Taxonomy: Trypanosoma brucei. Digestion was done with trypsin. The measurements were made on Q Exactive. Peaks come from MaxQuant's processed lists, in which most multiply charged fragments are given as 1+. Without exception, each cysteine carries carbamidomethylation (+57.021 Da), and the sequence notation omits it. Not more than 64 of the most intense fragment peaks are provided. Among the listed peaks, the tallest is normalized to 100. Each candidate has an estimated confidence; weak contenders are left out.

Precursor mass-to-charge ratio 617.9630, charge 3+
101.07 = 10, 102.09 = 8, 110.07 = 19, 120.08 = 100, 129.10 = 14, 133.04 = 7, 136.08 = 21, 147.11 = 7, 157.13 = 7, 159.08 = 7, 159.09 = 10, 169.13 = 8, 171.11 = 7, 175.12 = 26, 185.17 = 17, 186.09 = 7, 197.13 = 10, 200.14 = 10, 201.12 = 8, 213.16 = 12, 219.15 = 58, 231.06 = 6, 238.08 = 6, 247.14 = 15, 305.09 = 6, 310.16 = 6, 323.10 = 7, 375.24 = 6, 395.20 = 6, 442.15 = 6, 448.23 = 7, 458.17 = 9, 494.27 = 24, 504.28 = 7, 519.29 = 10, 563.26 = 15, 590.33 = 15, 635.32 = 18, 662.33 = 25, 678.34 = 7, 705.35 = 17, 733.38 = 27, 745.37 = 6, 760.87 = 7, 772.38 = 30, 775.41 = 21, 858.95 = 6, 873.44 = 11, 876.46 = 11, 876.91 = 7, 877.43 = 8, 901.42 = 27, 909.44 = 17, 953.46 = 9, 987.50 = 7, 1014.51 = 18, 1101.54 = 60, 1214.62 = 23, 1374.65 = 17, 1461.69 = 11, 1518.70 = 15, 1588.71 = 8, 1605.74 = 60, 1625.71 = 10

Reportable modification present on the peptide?
Modifications to report: none.

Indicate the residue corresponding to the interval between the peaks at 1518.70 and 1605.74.
Subtraction gives 87.04, which matches the residue mass of serine (S) (87.03).

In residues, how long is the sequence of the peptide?
It has 16 residues.

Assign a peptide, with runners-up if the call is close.
VFSGSCLSLEHMETVR
Estimated confidence: almost certain, 99%

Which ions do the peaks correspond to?
110.07: imm H, 120.08: imm F, 133.04: imm C(cam), 175.12: y_1, 201.12: int. LS, 219.15: a_2, 247.14: b_2, 305.09: int. GSC, 375.24: y_3, 504.28: y_4, 635.32: y_5, 772.38: y_6, 876.91: y_15++, 901.42: y_7, 1014.51: y_8, 1101.54: y_9, 1214.62: y_10, 1374.65: y_11, 1461.69: y_12, 1518.70: y_13, 1588.71: y_14-NH3, 1605.74: y_14

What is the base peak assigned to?
The peak at m/z 120.08 belongs to imm F, i.e. the immonium ion of phenylalanine.

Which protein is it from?
NAD-dependent epimerase/dehydratase domain-containing protein (Tb04.2L9.850, Q581S7), residues 4 to 19.

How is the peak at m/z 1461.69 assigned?
That's y_12 at m/z 1461.69, in other words the last 12 residues (SCLSLEHMETVR), charge 1+.

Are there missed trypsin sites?
No missed sites.